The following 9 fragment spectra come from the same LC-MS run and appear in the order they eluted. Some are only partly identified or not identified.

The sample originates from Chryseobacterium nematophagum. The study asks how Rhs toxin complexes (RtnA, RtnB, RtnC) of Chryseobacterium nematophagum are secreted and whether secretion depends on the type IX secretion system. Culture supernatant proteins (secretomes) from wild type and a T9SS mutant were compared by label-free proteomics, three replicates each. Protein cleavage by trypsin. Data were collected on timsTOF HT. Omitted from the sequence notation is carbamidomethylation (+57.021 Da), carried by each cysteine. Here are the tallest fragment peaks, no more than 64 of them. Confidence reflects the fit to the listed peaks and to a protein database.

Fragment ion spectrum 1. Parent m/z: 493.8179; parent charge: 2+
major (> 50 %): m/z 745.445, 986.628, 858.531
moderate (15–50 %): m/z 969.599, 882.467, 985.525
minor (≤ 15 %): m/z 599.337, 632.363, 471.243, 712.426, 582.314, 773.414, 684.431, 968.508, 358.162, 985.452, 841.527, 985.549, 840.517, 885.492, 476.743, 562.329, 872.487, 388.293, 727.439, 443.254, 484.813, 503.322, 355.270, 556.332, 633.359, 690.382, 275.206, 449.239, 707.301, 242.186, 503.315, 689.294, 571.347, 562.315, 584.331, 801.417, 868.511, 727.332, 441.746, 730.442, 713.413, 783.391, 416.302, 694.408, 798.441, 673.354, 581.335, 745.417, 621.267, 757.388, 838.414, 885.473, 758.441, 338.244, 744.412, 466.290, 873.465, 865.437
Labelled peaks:
mz,ion
275.206,y2 +KK
388.293,y3 +I
503.322,y4 +D
632.363,y5 +E
745.445,y6 +I
858.531,y7 +I
242.186,b2 +KI
355.270,b3 +I
599.337,b5 +ED
712.426,b6 +I
840.517,b7 +K
727.439,y6-H2O
338.244,b3-NH3
581.335,b5-H2O
582.314,b5-NH3
694.408,b6-H2O
571.347,a5
684.431,a6
484.813,p-H2O^2
986.628,p
358.162,int(IED)
471.243,int(IIED)
Best hit: KIIEDIKK (confident, 99%)
Precursor error: +4.1 ppm

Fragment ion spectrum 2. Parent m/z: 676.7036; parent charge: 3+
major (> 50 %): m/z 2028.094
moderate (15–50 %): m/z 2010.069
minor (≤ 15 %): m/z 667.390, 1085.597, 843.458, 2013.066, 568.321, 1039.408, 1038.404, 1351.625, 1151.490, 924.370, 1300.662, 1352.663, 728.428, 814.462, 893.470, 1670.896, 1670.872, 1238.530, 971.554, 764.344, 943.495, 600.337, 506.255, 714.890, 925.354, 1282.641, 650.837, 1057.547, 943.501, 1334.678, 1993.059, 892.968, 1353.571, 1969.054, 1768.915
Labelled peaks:
mz,ion
600.337,y5
728.428,y6 +K
568.321,b5
667.390,b6 +V
814.462,b7 +F
943.501,b8 +E
1057.547,b9 +N
Best hit: RPTVNVFENKNKIENPK via the M+1 peak (fairly confident, 90%)
Further peaks fit a co-eluting peptide: ISLNCEESASNK (2+, m/z 676.31): y5 506.255, y7 764.344, y8 924.370, y11 1238.530

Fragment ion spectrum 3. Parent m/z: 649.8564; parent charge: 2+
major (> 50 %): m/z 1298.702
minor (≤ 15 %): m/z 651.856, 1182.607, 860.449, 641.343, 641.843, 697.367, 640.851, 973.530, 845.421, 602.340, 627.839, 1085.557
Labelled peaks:
mz,ion
602.340,y5
845.421,y7 +NE
697.367,b6
1085.557,y9-NH3
1182.607,y10-NH3
640.851,p-H2O^2
641.343,p-NH3^2
1298.702,p
641.843,p-NH3^2 M+1
Best hit: VPTRNEWGALR (tentative, 60%)

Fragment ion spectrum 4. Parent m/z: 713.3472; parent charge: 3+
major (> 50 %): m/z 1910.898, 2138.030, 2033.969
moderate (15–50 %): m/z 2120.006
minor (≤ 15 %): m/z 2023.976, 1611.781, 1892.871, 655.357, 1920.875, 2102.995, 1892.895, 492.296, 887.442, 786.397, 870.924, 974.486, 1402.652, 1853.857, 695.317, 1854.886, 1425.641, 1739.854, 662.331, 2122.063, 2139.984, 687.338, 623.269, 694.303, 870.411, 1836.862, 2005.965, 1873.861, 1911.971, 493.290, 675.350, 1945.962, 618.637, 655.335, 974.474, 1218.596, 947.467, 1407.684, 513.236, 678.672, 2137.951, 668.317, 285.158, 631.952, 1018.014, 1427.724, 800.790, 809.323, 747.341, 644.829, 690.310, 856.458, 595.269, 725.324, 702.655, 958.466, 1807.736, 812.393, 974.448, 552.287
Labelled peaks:
mz,ion
492.296,y4
655.357,y5 +Y
786.397,y6 +M
887.442,y7 +T
974.474,y8 +S
644.829,y11^2 +ADK
1611.781,y13 +WH
1739.854,y14 +Q
870.411,y14^2
1853.857,y15 +N
1910.898,y16 +G
2023.976,y17 +I
285.158,b3 +NIG
1407.684,y12-H2O
1836.862,y15-NH3
1892.895,y16-H2O
2005.965,y17-H2O
695.317,b6-H2O
668.317,b12-NH3^2
2138.030,p
Best hit: NIGNQWHADKSTMYGIFR (confident, 99%)
Precursor error: +1.6 ppm
Source protein: RHS repeat-associated core domain-containing protein (D1632_12645, A0A3M7L6U1)

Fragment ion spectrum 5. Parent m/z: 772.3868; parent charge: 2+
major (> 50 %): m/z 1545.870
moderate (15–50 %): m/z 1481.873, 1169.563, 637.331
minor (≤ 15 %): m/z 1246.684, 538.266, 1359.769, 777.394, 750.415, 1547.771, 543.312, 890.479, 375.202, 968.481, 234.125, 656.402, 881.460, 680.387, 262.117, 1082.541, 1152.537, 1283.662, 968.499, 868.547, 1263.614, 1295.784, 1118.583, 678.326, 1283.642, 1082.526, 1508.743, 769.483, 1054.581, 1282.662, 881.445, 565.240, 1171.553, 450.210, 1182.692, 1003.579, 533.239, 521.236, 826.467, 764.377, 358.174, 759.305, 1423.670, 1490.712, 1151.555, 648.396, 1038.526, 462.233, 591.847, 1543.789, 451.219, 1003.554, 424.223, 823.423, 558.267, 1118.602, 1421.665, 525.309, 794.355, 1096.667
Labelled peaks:
mz,ion
424.223,y3 +NYK
538.266,y4 +N
637.331,y5 +V
750.415,y6 +L
881.460,y7 +M
968.481,y8 +S
1082.526,y9 +N
1169.563,y10 +S
1282.662,y11 +L
262.117,b2 +NF
375.202,b3 +L
462.233,b4 +S
794.355,b7 +NSM
521.236,y4-NH3
1151.555,y10-H2O
1152.537,y10-NH3
358.174,b3-NH3
558.267,b5-H2O
234.125,a2
1283.662,y11 M+1
Best hit: NFLSNSMLVNNYK (confident, 99%)
Precursor error: +5.8 ppm
Source protein: Streptolysin O (D1632_04105, A0A3M7LGB3)

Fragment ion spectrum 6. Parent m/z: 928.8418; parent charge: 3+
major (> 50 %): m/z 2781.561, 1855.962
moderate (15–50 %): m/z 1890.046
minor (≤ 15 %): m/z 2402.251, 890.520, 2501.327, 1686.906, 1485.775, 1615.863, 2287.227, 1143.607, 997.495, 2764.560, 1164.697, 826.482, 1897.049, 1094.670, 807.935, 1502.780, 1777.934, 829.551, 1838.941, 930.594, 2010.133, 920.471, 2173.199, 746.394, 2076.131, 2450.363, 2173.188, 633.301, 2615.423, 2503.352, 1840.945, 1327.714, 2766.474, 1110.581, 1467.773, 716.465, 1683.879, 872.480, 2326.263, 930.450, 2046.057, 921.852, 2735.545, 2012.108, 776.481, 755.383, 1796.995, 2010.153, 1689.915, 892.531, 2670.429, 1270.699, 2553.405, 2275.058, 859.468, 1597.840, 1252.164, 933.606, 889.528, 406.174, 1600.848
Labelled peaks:
mz,ion
746.394,y6
1143.607,y10
1897.049,y17
2010.133,y18 +I
2173.188,y19 +Y
2287.227,y20 +N
2402.251,y21 +D
2501.327,y22 +V
930.450,y8-NH3
1327.714,y24-NH3^2
Best hit: IGIVDNYIVIEINGKPVNSQKDVEK (fairly confident, 90%)
Precursor error: -1.2 ppm

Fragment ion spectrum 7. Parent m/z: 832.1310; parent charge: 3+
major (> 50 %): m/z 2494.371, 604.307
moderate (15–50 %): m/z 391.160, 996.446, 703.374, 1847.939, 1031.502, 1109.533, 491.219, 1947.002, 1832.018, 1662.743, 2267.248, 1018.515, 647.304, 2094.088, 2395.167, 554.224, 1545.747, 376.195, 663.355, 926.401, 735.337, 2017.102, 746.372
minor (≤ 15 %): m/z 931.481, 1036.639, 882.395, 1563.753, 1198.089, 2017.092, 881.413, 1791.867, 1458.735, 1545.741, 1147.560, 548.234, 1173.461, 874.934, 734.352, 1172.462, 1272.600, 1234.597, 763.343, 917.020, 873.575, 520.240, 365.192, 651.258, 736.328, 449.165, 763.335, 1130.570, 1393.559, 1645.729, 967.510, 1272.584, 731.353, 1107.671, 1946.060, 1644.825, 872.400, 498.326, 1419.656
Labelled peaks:
mz,ion
873.575,y8
1036.639,y9 +Y
1107.671,y10 +A
1832.018,y18
1946.060,y19 +N
2017.092,y20 +A
2267.248,y22 +HI
365.192,b3 +VQH
663.355,b6 +IAN
1458.735,b15
2494.371,p
Best hit: VQHIANPPADGSSIAYTLVKVVSK (fairly confident, 90%)
Precursor error: +4.8 ppm
Further peaks fit a co-eluting peptide: LGVGYDMYLDDMNR (2+, m/z 831.37): b7 736.328, y6 763.343, y7 926.401, y9 1172.462

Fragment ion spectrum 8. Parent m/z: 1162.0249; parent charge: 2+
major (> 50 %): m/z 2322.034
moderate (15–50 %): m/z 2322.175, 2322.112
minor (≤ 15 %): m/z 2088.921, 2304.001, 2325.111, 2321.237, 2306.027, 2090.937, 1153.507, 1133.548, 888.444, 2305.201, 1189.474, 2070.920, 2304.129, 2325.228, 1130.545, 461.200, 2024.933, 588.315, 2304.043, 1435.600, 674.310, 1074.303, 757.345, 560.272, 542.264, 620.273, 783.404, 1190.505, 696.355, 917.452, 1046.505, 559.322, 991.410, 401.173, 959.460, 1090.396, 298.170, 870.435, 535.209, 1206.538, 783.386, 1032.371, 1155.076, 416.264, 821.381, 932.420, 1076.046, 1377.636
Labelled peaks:
mz,ion
696.355,y6
783.386,y7 +S
1189.474,y10 +CDM
1435.600,y12 +M(+15.99)V
2088.921,y18
461.200,b4
560.272,b5 +V
674.310,b6 +N
888.444,b8 +TL
2024.933,y18-CH4SO
2070.920,y18-H2O
542.264,b5-H2O
757.345,b7-H2O
870.435,b8-H2O
1153.507,p-NH3^2
Best hit: SFPEVNTLM(+15.99)VCDMSSDIFSK (leaning, 80%); else SFPEVNTLMVCDM(+15.99)SSDIFSK (doubtful, 5%)
Source protein: Phosphoserine aminotransferase (serC, A0A3M7LCU4)

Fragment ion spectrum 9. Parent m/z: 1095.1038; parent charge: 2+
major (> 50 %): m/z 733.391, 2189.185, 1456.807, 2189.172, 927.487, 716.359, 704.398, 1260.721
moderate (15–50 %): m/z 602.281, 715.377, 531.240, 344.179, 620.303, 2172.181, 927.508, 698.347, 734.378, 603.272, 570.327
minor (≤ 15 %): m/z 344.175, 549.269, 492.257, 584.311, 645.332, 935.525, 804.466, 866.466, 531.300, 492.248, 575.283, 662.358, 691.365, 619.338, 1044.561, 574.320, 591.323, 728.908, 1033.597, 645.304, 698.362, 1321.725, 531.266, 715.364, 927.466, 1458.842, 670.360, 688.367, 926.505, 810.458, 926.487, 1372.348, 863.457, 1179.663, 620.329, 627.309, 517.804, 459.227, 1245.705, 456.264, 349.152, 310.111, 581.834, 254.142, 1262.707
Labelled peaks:
mz,ion
492.248,y4
591.323,y5 +V
704.398,y6 +L
1456.807,y13
728.908,y13^2
549.269,b5
620.303,b6 +A
733.391,b7 +L
531.266,b5-H2O
603.272,b6-NH3
715.377,b7-H2O
716.359,b7-NH3
926.505,b9-NH3
2189.185,p
349.152,int(YNA)
Best hit: ASLYNALPLESVQVLVDVMK (fairly confident, 90%)
Precursor error: +5.3 ppm
Source protein: Phosphoserine aminotransferase (serC, A0A3M7LCU4)